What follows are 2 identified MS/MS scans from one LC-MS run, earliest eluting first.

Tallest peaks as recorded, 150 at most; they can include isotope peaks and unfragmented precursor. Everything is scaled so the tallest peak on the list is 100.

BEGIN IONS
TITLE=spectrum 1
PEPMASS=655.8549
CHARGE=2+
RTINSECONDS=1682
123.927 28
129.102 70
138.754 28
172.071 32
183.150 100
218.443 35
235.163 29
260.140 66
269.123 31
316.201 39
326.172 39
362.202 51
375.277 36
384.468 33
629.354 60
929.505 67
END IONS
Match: GNPIDGKGPINTK (confidence 0.85)
Matched intensity: 47%; Peptide ends: one end was not made by the enzyme
Peak identities:
129.10: y1-H2O
929.51: y9
629.35: y6
362.20: y3
326.17: internal-PID
172.07: b2
269.12: b3

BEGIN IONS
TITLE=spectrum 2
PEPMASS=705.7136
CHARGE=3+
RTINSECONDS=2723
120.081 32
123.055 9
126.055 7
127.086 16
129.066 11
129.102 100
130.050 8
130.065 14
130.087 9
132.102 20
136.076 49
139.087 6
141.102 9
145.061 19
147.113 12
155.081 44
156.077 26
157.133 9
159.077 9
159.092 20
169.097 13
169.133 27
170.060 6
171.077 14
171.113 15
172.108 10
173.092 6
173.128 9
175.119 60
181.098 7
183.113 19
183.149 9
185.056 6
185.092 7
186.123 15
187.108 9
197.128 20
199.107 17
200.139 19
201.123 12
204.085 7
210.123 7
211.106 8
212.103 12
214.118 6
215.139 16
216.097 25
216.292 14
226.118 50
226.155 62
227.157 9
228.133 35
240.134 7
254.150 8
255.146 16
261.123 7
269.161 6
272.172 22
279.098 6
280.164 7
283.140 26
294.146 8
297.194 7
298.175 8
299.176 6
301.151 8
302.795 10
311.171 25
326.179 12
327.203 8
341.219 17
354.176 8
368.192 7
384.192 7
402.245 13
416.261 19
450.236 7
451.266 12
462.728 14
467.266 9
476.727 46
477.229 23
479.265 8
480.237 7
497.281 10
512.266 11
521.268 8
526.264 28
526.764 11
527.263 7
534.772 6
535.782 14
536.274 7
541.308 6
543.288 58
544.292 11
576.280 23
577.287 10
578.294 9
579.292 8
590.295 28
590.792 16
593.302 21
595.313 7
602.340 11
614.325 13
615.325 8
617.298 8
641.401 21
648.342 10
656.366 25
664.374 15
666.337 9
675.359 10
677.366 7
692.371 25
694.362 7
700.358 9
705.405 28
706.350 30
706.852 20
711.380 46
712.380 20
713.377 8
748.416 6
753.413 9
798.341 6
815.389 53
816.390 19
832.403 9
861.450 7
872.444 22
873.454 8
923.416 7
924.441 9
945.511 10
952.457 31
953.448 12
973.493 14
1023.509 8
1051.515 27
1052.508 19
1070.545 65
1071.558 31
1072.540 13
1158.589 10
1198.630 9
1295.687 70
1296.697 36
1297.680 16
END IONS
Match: GAPGAGPVNVPKPTSELPVGDR (confidence 0.99)
Matched intensity: 26%; Peptide ends: one end was not made by the enzyme
Peak identities:
1295.69: y12
1070.55: y10
175.12: y1
543.29: y5
226.12: b3
1296.70: y12 isotope
1071.56: y10 isotope
526.26: y5-NH3
283.14: b4
311.17: internal-PVN
656.37: y6
872.44: y8
255.15: a4
973.49: y9
535.78: y10^2
326.18: a5
544.29: y5 isotope
129.07: b2
945.51: y19^2
648.34: y12^2
1198.63: y11
254.15: internal-GPV
327.20: internal-KPT
873.45: y8 isotope
354.18: b5
368.19: internal-GPVN
527.26: y5-NH3 isotope

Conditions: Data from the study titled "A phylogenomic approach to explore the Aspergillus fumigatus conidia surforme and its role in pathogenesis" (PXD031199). Trypsin shaving of the conidial surface of four Aspergillus species (A. fumigatus, A. fischeri, A. oerlinghausenensis, A. lentulus) in resting and swollen (4 h germinated) conidia. The aim is to find surface proteins unique to A. fumigatus. Three biological replicates per species. Sample conditions: material: conidial surface peptides (trypsin shaving); medium: potato dextrose agar. Digested with trypsin. The data come from Q Exactive HF.